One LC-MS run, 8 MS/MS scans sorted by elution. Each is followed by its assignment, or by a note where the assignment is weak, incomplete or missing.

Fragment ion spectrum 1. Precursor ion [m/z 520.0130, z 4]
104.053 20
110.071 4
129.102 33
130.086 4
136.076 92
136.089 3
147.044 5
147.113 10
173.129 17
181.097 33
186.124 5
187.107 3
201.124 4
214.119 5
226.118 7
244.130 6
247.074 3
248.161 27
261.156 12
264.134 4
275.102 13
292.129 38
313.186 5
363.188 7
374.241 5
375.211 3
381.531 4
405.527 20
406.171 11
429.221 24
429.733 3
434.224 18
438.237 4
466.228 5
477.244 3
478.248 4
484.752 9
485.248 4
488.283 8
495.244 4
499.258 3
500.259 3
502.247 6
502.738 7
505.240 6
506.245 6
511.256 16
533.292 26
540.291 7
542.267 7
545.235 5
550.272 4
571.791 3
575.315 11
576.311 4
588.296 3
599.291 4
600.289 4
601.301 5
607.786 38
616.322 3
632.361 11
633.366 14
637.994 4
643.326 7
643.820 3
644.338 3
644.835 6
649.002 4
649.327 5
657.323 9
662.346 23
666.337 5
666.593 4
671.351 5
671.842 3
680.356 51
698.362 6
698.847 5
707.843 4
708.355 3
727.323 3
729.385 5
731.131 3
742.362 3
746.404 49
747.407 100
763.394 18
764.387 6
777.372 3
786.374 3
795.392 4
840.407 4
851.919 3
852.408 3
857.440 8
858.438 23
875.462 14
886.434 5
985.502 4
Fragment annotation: {"b(10)^2+": 607.786, "y(1)-H2O": 129.102, "b(7)-H2O^2+": 429.221, "y(6)": 662.346, "b(7)-H2O iso1": 858.438, "b(10)^3+": 405.527, "imm M": 104.053, "y(7)": 763.394, "y(2)": 261.156, "y(5)": 575.315, "y(1)": 147.113, "b(11)^2+": 657.323, "y(4)": 488.283, "b(7)-H2O": 857.440, "y(2)-NH3": 244.130, "b(6)-H2O": 729.385, "y(3)": 374.241, "y(1)-NH3": 130.086, "b(9)^2+": 550.272, "y(17)^3+": 649.002, "b(12)^2+": 707.843, "imm H": 110.071, "y(6)-H2O": 644.338, "b(2)": 247.074, "b(13)-H2O^2+": 742.362}
Top candidate: MDKLKMQSHDVTSSNINK as its M+1 isotope (confidence 0.99)
Monoisotopic mass: 2075.0140 Da; Share of listed intensity explained: 28%; Protein match: site-specific DNA-methyltransferase (adenine-specific) (Amuc_1521, B2ULF5); Protein's organism: Akkermansia muciniphila; Measured neutral mass: 2076.023 Da (M+1 peak)

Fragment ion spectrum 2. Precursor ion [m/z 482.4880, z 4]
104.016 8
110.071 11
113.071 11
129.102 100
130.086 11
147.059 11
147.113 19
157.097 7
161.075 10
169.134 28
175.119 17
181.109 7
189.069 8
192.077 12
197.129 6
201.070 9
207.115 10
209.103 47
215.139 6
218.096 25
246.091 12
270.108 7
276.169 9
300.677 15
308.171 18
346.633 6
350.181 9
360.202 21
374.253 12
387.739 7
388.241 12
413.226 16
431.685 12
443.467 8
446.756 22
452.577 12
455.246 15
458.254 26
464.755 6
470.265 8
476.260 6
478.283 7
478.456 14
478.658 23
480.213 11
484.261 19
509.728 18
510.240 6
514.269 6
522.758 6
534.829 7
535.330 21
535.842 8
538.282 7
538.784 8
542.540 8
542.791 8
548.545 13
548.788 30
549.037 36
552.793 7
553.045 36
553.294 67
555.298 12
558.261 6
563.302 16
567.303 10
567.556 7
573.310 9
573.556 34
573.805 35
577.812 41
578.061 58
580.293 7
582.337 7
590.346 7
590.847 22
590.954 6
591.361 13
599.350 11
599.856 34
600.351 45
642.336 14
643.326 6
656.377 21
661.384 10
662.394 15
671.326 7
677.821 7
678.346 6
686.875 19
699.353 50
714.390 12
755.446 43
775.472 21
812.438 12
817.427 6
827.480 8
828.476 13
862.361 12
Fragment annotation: {"a(2)": 129.102, "y(7)": 699.353, "y(4)": 484.261, "b(9)^2+": 509.728, "y(1)": 175.119, "y(3)": 413.226, "y(9)^2+": 455.246, "y(6)": 642.336, "y(8)": 812.438, "y(5)": 555.298, "imm H": 110.071, "y(3)^2+": 207.115, "y(2)": 276.169, "y(7)^2+": 350.181, "y(16)^4+": 443.467, "b(2)": 157.097, "y(5)-NH3": 538.282, "b(13)-H2O^2+": 677.821, "y(16)^3+": 590.954, "b(10)^2+": 558.261}
Top candidate: GVC(+71.04)QHHDLGPLGSAAHTR (confidence 0.65)
Measured neutral mass: 1925.923 Da

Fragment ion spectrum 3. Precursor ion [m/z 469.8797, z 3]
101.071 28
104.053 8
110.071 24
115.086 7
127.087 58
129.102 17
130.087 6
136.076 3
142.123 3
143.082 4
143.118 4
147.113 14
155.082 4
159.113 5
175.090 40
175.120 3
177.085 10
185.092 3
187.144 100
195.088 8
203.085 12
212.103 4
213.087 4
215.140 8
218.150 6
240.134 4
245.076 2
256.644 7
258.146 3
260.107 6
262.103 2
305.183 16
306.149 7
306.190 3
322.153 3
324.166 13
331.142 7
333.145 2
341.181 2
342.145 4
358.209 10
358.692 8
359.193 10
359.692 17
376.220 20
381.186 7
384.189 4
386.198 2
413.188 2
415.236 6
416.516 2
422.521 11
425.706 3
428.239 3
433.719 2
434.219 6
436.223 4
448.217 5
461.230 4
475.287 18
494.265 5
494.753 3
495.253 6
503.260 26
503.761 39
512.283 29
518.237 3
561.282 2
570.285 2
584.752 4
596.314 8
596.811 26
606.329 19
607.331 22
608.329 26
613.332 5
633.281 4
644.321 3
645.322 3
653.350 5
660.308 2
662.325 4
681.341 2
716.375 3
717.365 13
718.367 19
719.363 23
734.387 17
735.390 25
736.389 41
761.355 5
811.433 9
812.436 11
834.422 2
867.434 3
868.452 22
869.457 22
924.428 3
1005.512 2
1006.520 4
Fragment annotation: {"imm H": 110.071, "y(1)-H2O": 129.102, "y(3)": 305.183, "y(1)": 147.113, "y(11)^3+": 422.521, "imm M": 104.053, "y(7)^2+": 381.186, "a(2)": 115.086, "y(1)-NH3": 130.087, "y(7)": 761.355, "b(3)": 240.134, "y(10)^2+": 584.752, "b(2)": 143.082, "y(4)": 436.223, "y(11)^2+": 633.281, "y(8)": 924.428, "imm Y": 136.076, "y(9)-H2O^2+": 518.237, "y(6)": 660.308}
Top candidate: AAPDEYTSHMGTK (confidence 0.90)
Monoisotopic mass: 1406.6136 Da; Share of listed intensity explained: 13%; Protein match: Beta-ketoacyl-[acyl-carrier-protein] synthase III (fabH, B2UPJ0); Protein's organism: Akkermansia muciniphila; Measured neutral mass: 1406.617 Da

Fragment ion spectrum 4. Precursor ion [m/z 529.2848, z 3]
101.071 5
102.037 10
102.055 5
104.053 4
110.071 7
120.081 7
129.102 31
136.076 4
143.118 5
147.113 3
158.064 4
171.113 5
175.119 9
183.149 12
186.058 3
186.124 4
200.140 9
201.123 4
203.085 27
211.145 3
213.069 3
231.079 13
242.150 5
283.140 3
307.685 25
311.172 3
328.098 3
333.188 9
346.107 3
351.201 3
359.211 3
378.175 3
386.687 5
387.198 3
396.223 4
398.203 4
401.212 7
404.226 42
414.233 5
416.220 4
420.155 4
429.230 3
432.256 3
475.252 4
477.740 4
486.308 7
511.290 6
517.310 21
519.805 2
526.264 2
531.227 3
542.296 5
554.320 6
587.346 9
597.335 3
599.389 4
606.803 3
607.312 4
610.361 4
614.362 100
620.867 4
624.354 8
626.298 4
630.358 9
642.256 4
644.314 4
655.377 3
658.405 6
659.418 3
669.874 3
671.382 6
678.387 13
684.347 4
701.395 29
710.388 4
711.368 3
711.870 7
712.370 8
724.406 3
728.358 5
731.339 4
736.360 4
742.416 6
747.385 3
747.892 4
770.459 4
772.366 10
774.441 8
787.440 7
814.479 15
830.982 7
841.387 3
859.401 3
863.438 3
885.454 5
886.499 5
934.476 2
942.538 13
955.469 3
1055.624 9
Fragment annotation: {"y(6)": 614.362, "y(4)": 404.226, "y(7)": 701.395, "a(2)": 203.085, "y(6)^2+": 307.685, "y(5)": 517.310, "y(8)": 814.479, "b(2)": 231.079, "y(9)": 942.538, "y(13)^2+": 678.387, "int. PI-CO": 183.149, "b(7)": 772.366, "a(1)": 102.037, "y(3)": 333.188, "y(10)": 1055.624, "y(1)": 175.119, "int. DGKL": 414.233, "b(8)": 885.454, "int. LQ": 242.150, "imm Q": 101.071, "b(7)^2+": 386.687, "b(6)": 644.314, "int. GK": 186.124, "int. LS": 201.123, "b(6)-H2O": 626.298, "b(9)-H2O^2+": 477.740, "y(4)-NH3": 387.198, "int. PI": 211.145, "b(3)-H2O": 328.098, "b(2)-H2O": 213.069, "y(7)^2+": 351.201, "b(5)": 531.227, "y(13)-NH3^2+": 669.874, "b(3)": 346.107, "y(6)-NH3": 597.335, "b(7)-NH3^2+": 378.175, "b(10)-H2O^2+": 526.264, "y(10)-NH3^2+": 519.805}
Top candidate: (+26.02)-CTDGKLQLSPIAGTR (confidence 0.85)
Monoisotopic mass: 1584.8294 Da; Share of listed intensity explained: 58%; Protein match: Anthranilate synthase (Amuc_1531, B2ULG5); Protein's organism: Akkermansia muciniphila; Measured neutral mass: 1584.833 Da

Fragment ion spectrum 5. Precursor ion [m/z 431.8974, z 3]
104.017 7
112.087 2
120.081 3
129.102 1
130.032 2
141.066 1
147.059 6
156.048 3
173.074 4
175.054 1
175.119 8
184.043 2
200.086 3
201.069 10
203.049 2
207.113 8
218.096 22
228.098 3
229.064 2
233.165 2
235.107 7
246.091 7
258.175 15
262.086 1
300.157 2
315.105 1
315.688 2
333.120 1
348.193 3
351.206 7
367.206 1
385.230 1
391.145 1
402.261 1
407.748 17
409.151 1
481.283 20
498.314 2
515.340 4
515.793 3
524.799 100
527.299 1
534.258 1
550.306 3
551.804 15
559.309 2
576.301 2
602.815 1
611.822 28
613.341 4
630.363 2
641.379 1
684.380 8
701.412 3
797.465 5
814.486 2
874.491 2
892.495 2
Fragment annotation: {"y(9)^2+": 524.799, "y(10)^2+": 611.822, "a(2)": 218.096, "y(8)^2+": 481.283, "y(7)^2+": 407.748, "y(4)^2+": 258.175, "y(1)": 175.119, "int. SF-CO": 207.113, "y(6)-NH3": 684.380, "int. SF": 235.107, "y(6)^2+": 351.206, "b(2)": 246.091, "y(7)-NH3": 797.465, "y(4)": 515.340, "y(5)-NH3": 613.341, "imm F": 120.081, "y(9)-H2O^2+": 515.793, "y(6)": 701.412, "int. SFL": 348.193, "y(5)": 630.363, "y(7)": 814.486, "imm R-NH3": 112.087, "y(5)^2+": 315.688, "y(4)-NH3": 498.314, "int. LAD": 300.157, "y(3)-NH3": 385.230, "y(10)-H2O^2+": 602.815, "int. C(+71.04)SF": 409.151, "int. C(+71.04)SF-H2O": 391.145, "b(3)": 333.120, "y(3)": 402.261, "int. C(+71.04)S": 262.086}
Top candidate: AC(+71.04)SFLADLARR (confidence 0.75)
Measured neutral mass: 1292.670 Da

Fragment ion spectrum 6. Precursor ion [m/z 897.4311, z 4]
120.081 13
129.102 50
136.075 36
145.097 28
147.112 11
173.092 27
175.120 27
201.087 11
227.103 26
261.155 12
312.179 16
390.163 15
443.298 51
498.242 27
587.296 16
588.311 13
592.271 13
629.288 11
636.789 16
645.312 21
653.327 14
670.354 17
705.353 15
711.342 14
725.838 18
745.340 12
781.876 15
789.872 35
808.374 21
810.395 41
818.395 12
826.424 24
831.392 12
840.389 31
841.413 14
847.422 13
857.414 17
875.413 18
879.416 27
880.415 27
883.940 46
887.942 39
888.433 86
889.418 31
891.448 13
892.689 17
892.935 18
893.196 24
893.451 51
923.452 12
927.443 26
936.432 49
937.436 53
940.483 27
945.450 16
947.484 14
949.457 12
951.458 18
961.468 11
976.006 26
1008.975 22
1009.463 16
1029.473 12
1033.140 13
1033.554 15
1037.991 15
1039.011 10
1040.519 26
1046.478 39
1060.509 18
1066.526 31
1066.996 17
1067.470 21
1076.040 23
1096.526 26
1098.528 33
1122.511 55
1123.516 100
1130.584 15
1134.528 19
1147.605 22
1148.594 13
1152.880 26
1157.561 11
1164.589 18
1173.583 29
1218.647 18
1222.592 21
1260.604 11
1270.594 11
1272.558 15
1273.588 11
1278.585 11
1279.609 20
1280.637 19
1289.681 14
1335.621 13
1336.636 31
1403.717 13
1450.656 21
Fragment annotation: {"b(31)^3+": 1123.516, "y(4)": 443.298, "y(1)-H2O": 129.102, "y(16)^2+": 883.940, "b(10)": 1046.478, "imm Y": 136.075, "a(2)": 145.097, "b(2)": 173.092, "y(17)^2+": 940.483, "y(18)^2+": 976.006, "y(19)^2+": 1040.519, "y(15)^2+": 826.424, "y(20)^2+": 1076.040, "y(10)": 1147.605, "y(11)": 1218.647, "y(16)-NH3^2+": 875.413, "p-NH3^4+": 892.935, "p-H2O^4+": 892.689, "b(12)^2+": 636.789, "b(19)-H2O^2+": 1009.463, "b(12)": 1272.558, "y(10)-NH3": 1130.584, "y(9)": 1033.554, "int. PEY": 390.163, "b(7)-H2O": 711.342, "y(12)": 1289.681, "y(13)": 1403.717, "y(23)^3+": 847.422, "imm F": 120.081, "b(14)-NH3^2+": 745.340, "y(1)": 147.112, "y(21)^2+": 1157.561, "y(23)^2+": 1270.594}
Top candidate: TAENANKTDTPEYAEAIDTFNAANGYQLEPKAK as its M+1 isotope (confidence 0.99)
Monoisotopic mass: 3584.6907 Da; Share of listed intensity explained: 35%; Protein match: ABC transporter related (Amuc_0996, B2UQT9); Protein's organism: Akkermansia muciniphila; Measured neutral mass: 3585.695 Da (M+1 peak)

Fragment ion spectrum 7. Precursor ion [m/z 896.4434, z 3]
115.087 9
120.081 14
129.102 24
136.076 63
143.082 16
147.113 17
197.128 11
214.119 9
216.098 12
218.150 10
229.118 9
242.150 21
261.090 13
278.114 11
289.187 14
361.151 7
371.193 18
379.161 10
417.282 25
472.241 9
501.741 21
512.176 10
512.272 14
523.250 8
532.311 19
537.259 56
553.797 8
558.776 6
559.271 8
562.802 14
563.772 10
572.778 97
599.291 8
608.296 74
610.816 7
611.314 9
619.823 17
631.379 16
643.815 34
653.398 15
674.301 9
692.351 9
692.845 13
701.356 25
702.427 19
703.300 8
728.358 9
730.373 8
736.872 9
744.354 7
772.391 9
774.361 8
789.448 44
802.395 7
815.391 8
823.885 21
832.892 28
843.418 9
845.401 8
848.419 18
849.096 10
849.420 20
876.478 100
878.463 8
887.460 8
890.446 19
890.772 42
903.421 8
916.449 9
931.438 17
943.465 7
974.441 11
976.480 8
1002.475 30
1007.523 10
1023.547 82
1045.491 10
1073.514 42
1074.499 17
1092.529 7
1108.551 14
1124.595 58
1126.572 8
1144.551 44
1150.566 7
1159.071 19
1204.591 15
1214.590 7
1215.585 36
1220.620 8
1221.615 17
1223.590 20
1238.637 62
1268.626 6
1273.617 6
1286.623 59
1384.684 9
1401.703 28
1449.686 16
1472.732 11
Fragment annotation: -
Top candidate: no confident match
Measured neutral mass: 2686.308 Da

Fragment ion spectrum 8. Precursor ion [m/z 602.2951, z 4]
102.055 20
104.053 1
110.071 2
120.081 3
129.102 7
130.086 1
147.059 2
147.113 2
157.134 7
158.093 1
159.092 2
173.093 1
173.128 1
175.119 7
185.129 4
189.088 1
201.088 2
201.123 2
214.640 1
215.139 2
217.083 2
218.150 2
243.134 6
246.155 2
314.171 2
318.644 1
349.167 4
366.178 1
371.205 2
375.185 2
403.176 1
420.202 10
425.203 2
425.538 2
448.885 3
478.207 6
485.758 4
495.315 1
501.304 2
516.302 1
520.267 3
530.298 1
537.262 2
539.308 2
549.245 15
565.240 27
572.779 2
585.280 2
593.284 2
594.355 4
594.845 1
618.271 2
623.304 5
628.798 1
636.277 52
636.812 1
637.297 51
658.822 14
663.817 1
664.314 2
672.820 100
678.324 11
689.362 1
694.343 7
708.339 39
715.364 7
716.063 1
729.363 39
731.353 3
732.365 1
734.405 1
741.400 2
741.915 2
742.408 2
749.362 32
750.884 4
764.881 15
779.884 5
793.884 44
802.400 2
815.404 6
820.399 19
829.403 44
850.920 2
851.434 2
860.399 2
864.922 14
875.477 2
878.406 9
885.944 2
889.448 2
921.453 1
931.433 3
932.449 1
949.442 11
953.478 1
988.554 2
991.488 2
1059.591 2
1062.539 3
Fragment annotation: {"b(12)^2+": 672.820, "b(11)^2+": 637.297, "b(15)^2+": 829.403, "b(13)^2+": 708.339, "y(7)": 749.362, "y(5)": 565.240, "imm E": 102.055, "b(15)-H2O^2+": 820.399, "b(14)^2+": 764.881, "b(16)^2+": 864.922, "y(6)": 678.324, "y(8)": 878.406, "int. AL-CO": 157.134, "y(1)": 175.119, "int. LE": 243.134, "y(4)": 478.207, "b(9)^2+": 485.758, "y(3)": 349.167, "int. AL": 185.129, "b(12)^3+": 448.885, "y(7)-H2O": 731.353, "b(10)^2+": 572.779, "y(2)": 246.155, "b(6)^2+": 371.205, "b(12)-H2O^2+ iso1": 664.314, "y(9)": 991.488, "y(7)^2+": 375.185, "int. LE-CO": 215.139, "int. LS": 201.123, "int. ALE": 314.171, "int. SE": 217.083, "b(6)": 741.400, "int. AE": 201.088, "y(8)-H2O": 860.399, "b(11)^3+ iso1": 425.538, "b(11)^3+": 425.203, "b(12)-H2O^2+": 663.817, "int. LS-CO": 173.128, "int. AE-CO": 173.093, "b(9)-NH3": 953.478, "int. SE-CO": 189.088, "y(1)-NH3": 158.093, "y(7)-H2O^2+": 366.178}
Top candidate: LRAERDSAAC(+71.04)EAALEALSECAR (confidence 0.35)
Measured neutral mass: 2405.151 Da

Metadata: The sample was taken from Akkermansia muciniphila ATCC BAA-835. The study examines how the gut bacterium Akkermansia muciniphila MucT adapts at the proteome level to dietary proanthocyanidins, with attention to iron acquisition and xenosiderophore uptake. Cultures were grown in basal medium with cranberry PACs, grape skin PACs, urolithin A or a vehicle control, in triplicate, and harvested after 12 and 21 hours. Sample conditions: strain: MucT (ATCC BAA-835); material: cells; medium: basal medium; treatment: vehicle control; time: 12 h. Proteolysis was carried out with trypsin. Measured on Orbitrap Exploris 480 (HCD).